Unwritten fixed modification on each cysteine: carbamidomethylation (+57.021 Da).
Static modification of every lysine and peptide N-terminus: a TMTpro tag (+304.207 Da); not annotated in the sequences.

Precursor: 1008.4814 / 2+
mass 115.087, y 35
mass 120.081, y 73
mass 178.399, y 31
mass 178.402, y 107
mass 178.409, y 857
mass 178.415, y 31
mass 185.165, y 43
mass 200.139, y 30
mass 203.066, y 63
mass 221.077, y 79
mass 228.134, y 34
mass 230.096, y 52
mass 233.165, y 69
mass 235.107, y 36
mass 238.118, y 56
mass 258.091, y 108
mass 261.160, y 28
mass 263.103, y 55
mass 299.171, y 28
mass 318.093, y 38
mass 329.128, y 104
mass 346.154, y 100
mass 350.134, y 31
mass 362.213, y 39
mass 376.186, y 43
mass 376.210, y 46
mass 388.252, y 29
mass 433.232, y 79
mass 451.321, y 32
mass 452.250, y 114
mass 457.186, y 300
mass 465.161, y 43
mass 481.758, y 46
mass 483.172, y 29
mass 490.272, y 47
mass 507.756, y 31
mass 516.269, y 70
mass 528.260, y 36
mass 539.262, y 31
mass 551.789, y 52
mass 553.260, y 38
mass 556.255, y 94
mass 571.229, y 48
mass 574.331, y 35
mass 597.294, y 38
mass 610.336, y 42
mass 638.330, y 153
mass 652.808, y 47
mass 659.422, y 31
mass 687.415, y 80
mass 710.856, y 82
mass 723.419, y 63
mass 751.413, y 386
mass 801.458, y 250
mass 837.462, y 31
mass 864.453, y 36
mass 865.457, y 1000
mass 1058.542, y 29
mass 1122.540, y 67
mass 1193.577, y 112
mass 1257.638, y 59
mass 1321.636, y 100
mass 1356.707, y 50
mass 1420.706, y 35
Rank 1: M[Oxidation]WINPCAQVIFDSD
Est. probability: 99%
Formula: C83[13C]7H135N19[15N]2O27S2; Matched intensity: 58%; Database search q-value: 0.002; Protein match: RNA polymerase II-associated factor 1 homolog (PAF1, Q8N7H5); Residues: 213-226; Organism: Homo sapiens; Observed mass: 2014.948 Da; Order taken from the database: P5-C6, F11-D12, S13-D14
Peak identities:
mass 115.087, y 35, assignment ?
mass 120.081, y 73, assignment immonium F
mass 178.399, y 31, assignment ?
mass 178.402, y 107, assignment ?
mass 178.409, y 857, assignment ?
mass 178.415, y 31, assignment ?
mass 185.165, y 43, assignment ?
mass 200.139, y 30, assignment ?
mass 203.066, y 63, assignment y2-H2O
mass 221.077, y 79, assignment y2
mass 228.134, y 34, assignment ?
mass 230.096, y 52, assignment ?
mass 233.165, y 69, assignment ?
mass 235.107, y 36, assignment ?
mass 238.118, y 56, assignment ?
mass 258.091, y 108, assignment ?
mass 261.160, y 28, assignment ?
mass 263.103, y 55, assignment ?
mass 299.171, y 28, assignment int(AQV)
mass 318.093, y 38, assignment y3-H2O
mass 329.128, y 104, assignment int(PCA)
mass 346.154, y 100, assignment ?
mass 350.134, y 31, assignment int(FDS)
mass 362.213, y 39, assignment ?
mass 376.186, y 43, assignment int(IFD)
mass 376.210, y 46, assignment ?
mass 388.252, y 29, assignment ?
mass 433.232, y 79, assignment ?
mass 451.321, y 32, assignment ?
mass 452.250, y 114, assignment b1
mass 457.186, y 300, assignment int(PCAQ)
mass 465.161, y 43, assignment y4-H2O
mass 481.758, y 46, assignment ?
mass 483.172, y 29, assignment y4
mass 490.272, y 47, assignment ?
mass 507.756, y 31, assignment ?
mass 516.269, y 70, assignment ?
mass 528.260, y 36, assignment ?
mass 539.262, y 31, assignment ?
mass 551.789, y 52, assignment ?
mass 553.260, y 38, assignment ?
mass 556.255, y 94, assignment int(PCAQV)
mass 571.229, y 48, assignment ?
mass 574.331, y 35, assignment b2-CH4SO
mass 597.294, y 38, assignment ?
mass 610.336, y 42, assignment a2
mass 638.330, y 153, assignment b2
mass 652.808, y 47, assignment ?
mass 659.422, y 31, assignment ?
mass 687.415, y 80, assignment b3-CH4SO
mass 710.856, y 82, assignment ?
mass 723.419, y 63, assignment a3
mass 751.413, y 386, assignment b3
mass 801.458, y 250, assignment b4-CH4SO
mass 837.462, y 31, assignment a4
mass 864.453, y 36, assignment ?
mass 865.457, y 1000, assignment b4
mass 1058.542, y 29, assignment b6-CH4SO
mass 1122.540, y 67, assignment b6
mass 1193.577, y 112, assignment b7
mass 1257.638, y 59, assignment b8-CH4SO
mass 1321.636, y 100, assignment b8
mass 1356.707, y 50, assignment b9-CH4SO
mass 1420.706, y 35, assignment b9

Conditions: Origin (species): Homo sapiens. Digest: trypsin. Measured on Orbitrap Fusion Lumos (HCD).